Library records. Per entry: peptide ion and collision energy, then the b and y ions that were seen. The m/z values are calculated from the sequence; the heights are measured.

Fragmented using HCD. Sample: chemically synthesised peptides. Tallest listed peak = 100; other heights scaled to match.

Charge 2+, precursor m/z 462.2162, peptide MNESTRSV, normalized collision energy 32
118.086 -> 4.0 = y1
205.118 -> 8.0 = y2
246.091 -> 32.0 = b2
361.219 -> 7.0 = y3
375.133 -> 6.0 = b3
462.267 -> 43.0 = y4
549.299 -> 82.0 = y5
678.342 -> 84.0 = y6
792.385 -> 100.0 = y7

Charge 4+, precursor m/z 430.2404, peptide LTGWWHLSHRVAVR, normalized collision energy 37
175.119 -> 70.0 = y1
215.139 -> 16.0 = b2
274.187 -> 4.0 = y2
345.224 -> 10.0 = y3
358.881 -> 15.0 = y9^3
369.230 -> 8.0 = y6^2
412.746 -> 28.0 = y7^2
420.907 -> 7.0 = y10^3
444.293 -> 16.0 = y4
469.288 -> 58.0 = y8^2
535.623 -> 3.0 = y13^3
537.818 -> 100.0 = y9^2
630.857 -> 75.0 = y10^2
723.897 -> 8.0 = y11^2
737.453 -> 3.0 = y6
752.408 -> 5.0 = y12^2
937.569 -> 3.0 = y8

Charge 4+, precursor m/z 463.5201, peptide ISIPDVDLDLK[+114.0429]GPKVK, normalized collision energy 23
147.113 -> 2.0 = y1
201.123 -> 22.0 = b2
314.207 -> 7.0 = b3
371.233 -> 6.0 = y9^3
385.748 -> 3.0 = y6^2
409.575 -> 9.0 = y10^3
442.290 -> 12.0 = y7^2
442.598 -> 12.0 = y11^3
499.803 -> 36.0 = y8^2
513.291 -> 100.0 = y13^3
526.287 -> 25.0 = b5
528.350 -> 5.0 = y5
550.986 -> 19.0 = y14^3
556.345 -> 42.0 = y9^2
613.859 -> 69.0 = y10^2
625.356 -> 3.0 = b6
663.393 -> 9.0 = y11^2
720.906 -> 7.0 = y12^2
740.383 -> 12.0 = b7
769.433 -> 56.0 = y13^2

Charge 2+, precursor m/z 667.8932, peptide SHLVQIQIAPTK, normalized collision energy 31
147.113 -> 22.0 = y1
225.098 -> 100.0 = b2
248.160 -> 5.0 = y2
338.182 -> 64.0 = b3
345.213 -> 49.0 = y3
403.730 -> 3.0 = b7^2
416.250 -> 28.0 = y4
437.251 -> 16.0 = b4
460.272 -> 3.0 = b8^2
529.334 -> 6.0 = y5
565.309 -> 13.0 = b5
624.377 -> 11.0 = y11^2
657.393 -> 9.0 = y6
678.393 -> 11.0 = b6
770.477 -> 13.0 = y7
806.452 -> 12.0 = b7
898.536 -> 23.0 = y8
919.536 -> 7.0 = b8
990.573 -> 12.0 = b9
997.604 -> 37.0 = y9
1110.688 -> 36.0 = y10

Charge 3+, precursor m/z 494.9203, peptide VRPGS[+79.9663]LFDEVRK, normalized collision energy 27
147.113 -> 15.0 = y1
201.645 -> 2.0 = y3^2
256.177 -> 18.0 = b2
266.166 -> 11.0 = y4^2
303.214 -> 5.0 = y2
323.680 -> 26.0 = y5^2
397.214 -> 27.0 = y6^2
402.282 -> 15.0 = y3
419.205 -> 4.0 = b7^2
453.756 -> 9.0 = y7^2
531.325 -> 29.0 = y4
614.292 -> 12.0 = y10^2
646.352 -> 100.0 = y5
668.824 -> 11.0 = b11^2
690.333 -> 7.0 = b6
793.420 -> 22.0 = y6
837.402 -> 3.0 = b7